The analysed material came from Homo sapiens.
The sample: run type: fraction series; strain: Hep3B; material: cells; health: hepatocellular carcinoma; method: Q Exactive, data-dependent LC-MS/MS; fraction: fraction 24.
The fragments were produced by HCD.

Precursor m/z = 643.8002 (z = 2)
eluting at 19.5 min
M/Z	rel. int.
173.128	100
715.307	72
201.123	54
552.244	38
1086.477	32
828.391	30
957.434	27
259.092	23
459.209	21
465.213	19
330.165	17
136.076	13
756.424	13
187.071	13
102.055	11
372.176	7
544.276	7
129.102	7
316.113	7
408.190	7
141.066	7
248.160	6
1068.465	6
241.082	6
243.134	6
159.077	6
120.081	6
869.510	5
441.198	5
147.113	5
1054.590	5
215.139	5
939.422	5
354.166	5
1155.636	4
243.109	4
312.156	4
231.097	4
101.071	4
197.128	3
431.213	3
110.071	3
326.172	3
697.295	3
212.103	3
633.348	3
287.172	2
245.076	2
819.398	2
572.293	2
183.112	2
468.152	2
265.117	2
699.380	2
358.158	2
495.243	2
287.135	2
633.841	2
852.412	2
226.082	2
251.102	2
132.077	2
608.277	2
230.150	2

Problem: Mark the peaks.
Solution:
| m/z | ion |
|---|---|
| 147.113 | y1 +K |
| 248.160 | y2 +T |
| 408.190 | y3 +C[+57.0215] |
| 465.213 | y4 +G |
| 552.244 | y5 +S |
| 715.307 | y6 +Y |
| 358.158 | y6(2+) |
| 828.391 | y7 +I |
| 957.434 | y8 +E |
| 1086.477 | y9 +E |
| 201.123 | b2 +SL |
| 330.165 | b3 +E |
| 459.209 | b4 +E |
| 572.293 | b5 +I |
| 129.102 | y1-H2O |
| 230.150 | y2-H2O |
| 697.295 | y6-H2O |
| 939.422 | y8-H2O |
| 1068.465 | y9-H2O |
| 183.112 | b2-H2O |
| 312.156 | b3-H2O |
| 441.198 | b4-H2O |
| 173.128 | a2 |
| 431.213 | a4 |
| 215.139 | internal LE-CO |
| 231.097 | internal EE-CO |
| 241.082 | internal EE-H2O |
| 243.134 | internal LE |
| 251.102 | internal YS |
| 259.092 | internal EE |
| 354.166 | internal LEE-H2O |
| 372.176 | internal LEE |
| 468.152 | internal YSGC[+57.0215] |
| 102.055 | imm E |
| 136.076 | imm Y |

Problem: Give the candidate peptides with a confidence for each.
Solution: SLEEIYSGC[+57.0215]TK, 99%

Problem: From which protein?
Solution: DnaJ homolog subfamily B member 1 (DNAJB1, P25685), residues 171 to 181 (shared; other genes: 1).

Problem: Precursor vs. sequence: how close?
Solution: The mass error is -0.1 ppm, as the calculated m/z is 643.8003.